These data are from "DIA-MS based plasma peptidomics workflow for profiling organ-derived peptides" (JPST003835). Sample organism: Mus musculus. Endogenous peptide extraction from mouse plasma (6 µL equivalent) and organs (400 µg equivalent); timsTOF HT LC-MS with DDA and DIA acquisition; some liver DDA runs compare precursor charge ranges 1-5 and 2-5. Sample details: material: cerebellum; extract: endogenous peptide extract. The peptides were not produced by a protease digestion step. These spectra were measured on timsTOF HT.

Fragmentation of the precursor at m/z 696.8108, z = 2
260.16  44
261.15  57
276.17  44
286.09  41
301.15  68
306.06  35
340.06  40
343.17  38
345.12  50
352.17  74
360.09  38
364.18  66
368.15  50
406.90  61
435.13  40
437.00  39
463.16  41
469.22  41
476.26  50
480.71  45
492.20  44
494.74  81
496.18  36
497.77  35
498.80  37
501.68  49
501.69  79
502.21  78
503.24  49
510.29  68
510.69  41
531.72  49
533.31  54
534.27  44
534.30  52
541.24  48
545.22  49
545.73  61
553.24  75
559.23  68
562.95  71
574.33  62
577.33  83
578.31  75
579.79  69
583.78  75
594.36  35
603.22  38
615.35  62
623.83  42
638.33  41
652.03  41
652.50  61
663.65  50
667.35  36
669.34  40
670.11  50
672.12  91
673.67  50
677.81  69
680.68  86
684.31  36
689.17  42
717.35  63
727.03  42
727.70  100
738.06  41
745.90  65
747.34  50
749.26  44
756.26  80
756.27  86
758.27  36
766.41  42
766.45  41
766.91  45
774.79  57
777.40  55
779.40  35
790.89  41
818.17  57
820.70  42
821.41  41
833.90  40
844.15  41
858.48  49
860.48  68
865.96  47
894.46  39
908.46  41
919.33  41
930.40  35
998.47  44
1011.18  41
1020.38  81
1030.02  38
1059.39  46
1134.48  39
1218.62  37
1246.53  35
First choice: MEDHAGDYTLLQ
Confidence in the match: probable
Modifications: none | Monoisotopic mass: 1391.6027 Da | Intensity explained: 7% | Bond coverage: 5 of 11 | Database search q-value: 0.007 | Protein: Microtubule-associated protein tau (Mapt, P10637) | Protein positions: 11-22 | Organism: Mus musculus | Observed mass: 1391.607 Da | Order taken from the database: M1-D7
What each peak is: 260.16 y2, 501.68 b9-H2O++, 510.69 b9++, 756.27 b7, 919.33 b8, 1020.38 b9, 1246.53 b11